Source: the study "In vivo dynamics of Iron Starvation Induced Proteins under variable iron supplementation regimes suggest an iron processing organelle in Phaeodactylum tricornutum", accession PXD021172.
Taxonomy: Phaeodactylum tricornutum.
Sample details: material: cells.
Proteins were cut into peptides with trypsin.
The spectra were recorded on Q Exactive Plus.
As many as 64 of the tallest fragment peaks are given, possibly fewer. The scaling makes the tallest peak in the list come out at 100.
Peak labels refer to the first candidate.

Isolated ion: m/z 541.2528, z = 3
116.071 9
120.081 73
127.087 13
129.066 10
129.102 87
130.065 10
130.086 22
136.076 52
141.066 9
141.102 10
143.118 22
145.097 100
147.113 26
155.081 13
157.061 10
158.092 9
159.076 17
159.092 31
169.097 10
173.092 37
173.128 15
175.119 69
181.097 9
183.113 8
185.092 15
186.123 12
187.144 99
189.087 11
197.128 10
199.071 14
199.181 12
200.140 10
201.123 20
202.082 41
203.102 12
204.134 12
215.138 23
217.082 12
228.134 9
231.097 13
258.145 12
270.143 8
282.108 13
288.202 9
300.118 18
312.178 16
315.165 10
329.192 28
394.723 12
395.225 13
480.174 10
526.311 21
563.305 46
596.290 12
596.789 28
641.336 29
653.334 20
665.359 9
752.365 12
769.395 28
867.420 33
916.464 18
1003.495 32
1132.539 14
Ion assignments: 175.119: y1, 312.178: y2, 526.311: y4, 641.336: y5, 769.395: y6, 916.464: y7, 1003.495: y8, 1132.539: y9, 173.092: b2, 158.092: y1-NH3, 752.365: y6-NH3, 155.081: b2-H2O, 145.097: a2, 120.081: Imm-F
Possible sequences:
* TADTTESFQDTIHR [0.99]
Modified residues: none | Calculated monoisotopic mass: 1620.7380 Da | Precursor error: -0.9 ppm | Intensity explained: 33% | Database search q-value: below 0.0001 | From protein: Tim44-like domain-containing protein (PHATRDRAFT_44351, B7FTT7) | Neutral mass: 1620.737 Da | Order not shown by the fragments: T1-A2, D3-T5, T11-I12